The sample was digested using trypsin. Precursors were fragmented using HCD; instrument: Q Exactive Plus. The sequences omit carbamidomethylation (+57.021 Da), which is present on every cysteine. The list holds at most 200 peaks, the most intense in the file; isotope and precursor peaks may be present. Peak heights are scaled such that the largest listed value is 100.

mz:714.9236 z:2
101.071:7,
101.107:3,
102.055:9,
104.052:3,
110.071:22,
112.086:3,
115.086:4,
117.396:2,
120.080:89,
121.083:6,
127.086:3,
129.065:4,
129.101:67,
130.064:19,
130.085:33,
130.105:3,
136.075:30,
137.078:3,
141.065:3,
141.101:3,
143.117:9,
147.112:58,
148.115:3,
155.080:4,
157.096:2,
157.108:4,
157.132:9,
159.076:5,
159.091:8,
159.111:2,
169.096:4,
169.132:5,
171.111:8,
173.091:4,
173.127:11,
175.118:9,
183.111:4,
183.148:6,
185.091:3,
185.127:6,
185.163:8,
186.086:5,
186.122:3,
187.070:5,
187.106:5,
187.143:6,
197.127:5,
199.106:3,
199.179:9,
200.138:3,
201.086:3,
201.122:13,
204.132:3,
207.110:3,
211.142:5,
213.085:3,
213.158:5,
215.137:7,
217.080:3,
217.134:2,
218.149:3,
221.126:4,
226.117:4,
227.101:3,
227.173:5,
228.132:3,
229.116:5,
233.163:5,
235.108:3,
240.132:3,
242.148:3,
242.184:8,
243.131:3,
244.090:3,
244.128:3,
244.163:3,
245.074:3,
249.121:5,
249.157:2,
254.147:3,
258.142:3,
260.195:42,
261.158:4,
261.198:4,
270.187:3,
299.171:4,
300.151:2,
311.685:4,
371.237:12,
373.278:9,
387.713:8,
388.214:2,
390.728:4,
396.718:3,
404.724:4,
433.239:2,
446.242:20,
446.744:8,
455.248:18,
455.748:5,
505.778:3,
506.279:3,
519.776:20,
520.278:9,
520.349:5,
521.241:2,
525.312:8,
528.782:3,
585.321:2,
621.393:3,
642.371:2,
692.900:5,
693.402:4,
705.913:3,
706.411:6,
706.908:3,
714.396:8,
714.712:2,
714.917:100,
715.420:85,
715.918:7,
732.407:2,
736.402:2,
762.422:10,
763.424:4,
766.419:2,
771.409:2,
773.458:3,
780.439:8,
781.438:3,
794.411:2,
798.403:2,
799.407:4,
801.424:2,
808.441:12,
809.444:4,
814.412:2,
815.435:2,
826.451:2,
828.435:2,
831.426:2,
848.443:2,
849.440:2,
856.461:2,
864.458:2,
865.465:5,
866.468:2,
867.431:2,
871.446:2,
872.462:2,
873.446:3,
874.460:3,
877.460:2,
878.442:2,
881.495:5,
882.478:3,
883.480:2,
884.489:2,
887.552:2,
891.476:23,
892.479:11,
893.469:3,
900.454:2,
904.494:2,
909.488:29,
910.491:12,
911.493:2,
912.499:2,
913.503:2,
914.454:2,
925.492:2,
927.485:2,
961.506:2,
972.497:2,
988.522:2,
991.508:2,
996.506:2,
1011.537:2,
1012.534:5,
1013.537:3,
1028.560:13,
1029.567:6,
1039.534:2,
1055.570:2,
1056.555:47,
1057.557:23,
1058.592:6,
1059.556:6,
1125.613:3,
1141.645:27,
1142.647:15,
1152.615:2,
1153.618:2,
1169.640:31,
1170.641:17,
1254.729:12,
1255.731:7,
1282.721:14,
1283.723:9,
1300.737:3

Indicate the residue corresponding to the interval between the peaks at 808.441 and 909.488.
Between the peaks lies a gap of 101.047, matching threonine (T), for which the residue mass is 101.048.

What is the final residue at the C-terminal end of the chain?
K, that is, lysine.

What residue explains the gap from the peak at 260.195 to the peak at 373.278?
That is a gap of 113.083, so it matches leucine or isoleucine (L/I) (residue mass 113.084).

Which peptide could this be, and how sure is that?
{"RLTPGPWTFILK": "very strong, 99%"}

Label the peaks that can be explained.
- 101.107: imm K
- 112.086: imm R-NH3
- 120.080: imm F
- 121.083: imm F M+1
- 127.086: int PG-CO
- 129.101: y(1)-H2O
- 130.085: y(1)-NH3
- 130.105: y(1)-H2O M+1
- 147.112: y(1)
- 148.115: y(1) M+1
- 155.080: int PG
- 159.091: imm W
- 171.111: int TP-CO
- 187.143: int LT-CO
- 197.127: int LT-H2O
- 199.106: int TP
- 199.179: int IL-CO
- 215.137: int LT
- 221.126: int TF-CO
- 227.173: int IL
- 233.163: int FI-CO
- 242.184: y(2)-H2O
- 249.121: int TF
- 260.195: y(2)
- 261.158: int FI
- 261.198: y(2) M+1
- 311.685: b(6)^2
- 371.237: b(3)
- 373.278: y(3)
- 404.724: b(7)^2
- 446.242: b(8)-H2O^2
- 446.744: b(8)-H2O^2 M+1
- 455.248: b(8)^2
- 455.748: b(8)^2 M+1
- 519.776: b(9)-H2O^2
- 520.278: b(9)-H2O^2 M+1
- 520.349: y(4)
- 525.312: b(5)
- 528.782: b(9)^2
- 585.321: b(10)^2
- 621.393: y(5)
- 705.913: prec-H2O^2
- 714.917: prec^2
- 715.420: prec^2 M+1
- 715.918: prec^2 M+2
- 808.441: b(7)
- 809.444: b(7) M+1
- 881.495: a(8)
- 891.476: b(8)-H2O
- 892.479: b(8)-H2O M+1
- 909.488: b(8)
- 910.491: b(8) M+1
- 911.493: b(8) M+2
- 912.499: b(8) M+3
- 1028.560: a(9)
- 1029.567: a(9) M+1
- 1039.534: b(9)-NH3
- 1056.555: b(9)
- 1057.557: b(9) M+1
- 1058.592: y(9)
- 1141.645: a(10)
- 1142.647: a(10) M+1
- 1152.615: b(10)-NH3
- 1153.618: b(10)-NH3 M+1
- 1169.640: b(10)
- 1170.641: b(10) M+1
- 1254.729: a(11)
- 1255.731: a(11) M+1
- 1282.721: b(11)
- 1283.723: b(11) M+1